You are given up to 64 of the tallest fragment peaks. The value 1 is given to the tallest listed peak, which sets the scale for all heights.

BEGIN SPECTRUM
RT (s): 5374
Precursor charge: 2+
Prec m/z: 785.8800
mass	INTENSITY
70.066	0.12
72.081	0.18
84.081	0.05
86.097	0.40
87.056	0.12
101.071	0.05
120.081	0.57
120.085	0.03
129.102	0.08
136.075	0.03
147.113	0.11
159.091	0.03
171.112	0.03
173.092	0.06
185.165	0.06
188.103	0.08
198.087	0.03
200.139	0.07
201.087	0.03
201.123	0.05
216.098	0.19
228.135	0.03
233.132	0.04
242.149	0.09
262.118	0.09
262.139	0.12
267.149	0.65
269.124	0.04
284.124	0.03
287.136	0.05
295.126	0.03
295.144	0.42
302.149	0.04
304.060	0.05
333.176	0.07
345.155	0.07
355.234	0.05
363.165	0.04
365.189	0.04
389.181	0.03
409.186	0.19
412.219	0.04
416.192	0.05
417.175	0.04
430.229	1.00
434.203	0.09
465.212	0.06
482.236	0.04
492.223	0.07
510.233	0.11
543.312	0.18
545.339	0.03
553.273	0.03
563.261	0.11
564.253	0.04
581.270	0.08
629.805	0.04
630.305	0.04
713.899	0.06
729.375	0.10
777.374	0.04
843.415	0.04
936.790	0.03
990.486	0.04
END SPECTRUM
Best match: FFNTAFNGELPADK
Conf.: 0.99
Mods: none | Chemical formula: C73H103N17O22 | Calculated monoisotopic mass: 1569.7464 Da | Precursor mass error: -0.6 ppm | Share of listed intensity explained: 81% | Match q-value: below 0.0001 | Taxon: Cryptococcus neoformans | Measured neutral mass: 1569.745 Da
Explained peaks: y4 at 430.229, a2 at 267.149, imm F at 120.081, b2 at 295.144, imm L/I at 86.097, b3 at 409.186, int. NT at 216.098, y5 at 543.312, imm P at 70.066, y2 at 262.139, imm N at 87.056, y1 at 147.113, b5-H2O at 563.261, b4 at 510.233, y7 at 729.375, int. FNTA at 434.203, int. FN at 262.118, y1-H2O at 129.102, int. NT-CO at 188.103, b5 at 581.270, y3 at 333.176, int. FNT-H2O at 345.155, b4-H2O at 492.223, int. TA at 173.092, int. NTA at 287.136, imm K-NH3 at 84.081, y4-H2O at 412.219, y8 at 843.415, y9 at 990.486, int. FNT at 363.165, y12-H2O++ isotope at 630.305, y12-H2O++ at 629.805, a4 at 482.236, int. NTA-H2O at 269.124, y7++ at 365.189, a5 at 553.273, int. NT-H2O at 198.087, int. PAD at 284.124

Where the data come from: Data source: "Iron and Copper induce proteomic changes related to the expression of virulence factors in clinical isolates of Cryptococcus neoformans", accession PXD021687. Biological source: Cryptococcus neoformans VNI. Conditions of this sample: strain: clinical isolate 2807 (VNI); material: cytoplasmic protein extract of yeast cells; medium: minimal medium. Digestion protease: trypsin. Which instrument? Q Exactive HF.